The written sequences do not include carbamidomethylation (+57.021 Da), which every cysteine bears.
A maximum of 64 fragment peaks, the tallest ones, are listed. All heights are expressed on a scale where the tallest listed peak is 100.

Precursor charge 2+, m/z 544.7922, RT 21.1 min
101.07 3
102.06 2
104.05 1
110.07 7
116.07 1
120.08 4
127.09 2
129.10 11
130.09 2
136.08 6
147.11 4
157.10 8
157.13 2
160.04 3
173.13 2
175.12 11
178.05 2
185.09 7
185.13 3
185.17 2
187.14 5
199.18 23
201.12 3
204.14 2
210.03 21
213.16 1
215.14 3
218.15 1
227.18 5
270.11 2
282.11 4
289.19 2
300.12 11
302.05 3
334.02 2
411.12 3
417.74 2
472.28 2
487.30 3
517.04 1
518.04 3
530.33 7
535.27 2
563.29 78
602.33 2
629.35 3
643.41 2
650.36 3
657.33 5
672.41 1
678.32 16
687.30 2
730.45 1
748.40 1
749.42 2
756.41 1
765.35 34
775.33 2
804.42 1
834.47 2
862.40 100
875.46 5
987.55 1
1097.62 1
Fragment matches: 101.07 [imm(Q)] | 136.08 [imm(Y)] | 157.10 [internal PS-CO] | 175.12 [y1] | 185.09 [internal PS] | 199.18 [a2] | 227.18 [b2] | 282.11 [internal PSD-H2O] | 300.12 [internal PSD] | 563.29 [y4] | 678.32 [y5] | 765.35 [y6] | 862.40 [y7]
Possible peptides:
- LLPSDPYQR (high)
PTMs: none | Elemental formula: C49H77N13O15 | Theoretical neutral mass: 1087.5662 Da | Intensity explained: 67% | Cleavages seen: 5 of 8 | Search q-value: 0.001

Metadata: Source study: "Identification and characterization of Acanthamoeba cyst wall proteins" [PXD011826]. The sample analysed here came from Acanthamoeba castellanii str. Neff. The sample: strain: Neff; material: purified mature cyst walls. Digestion enzyme: trypsin.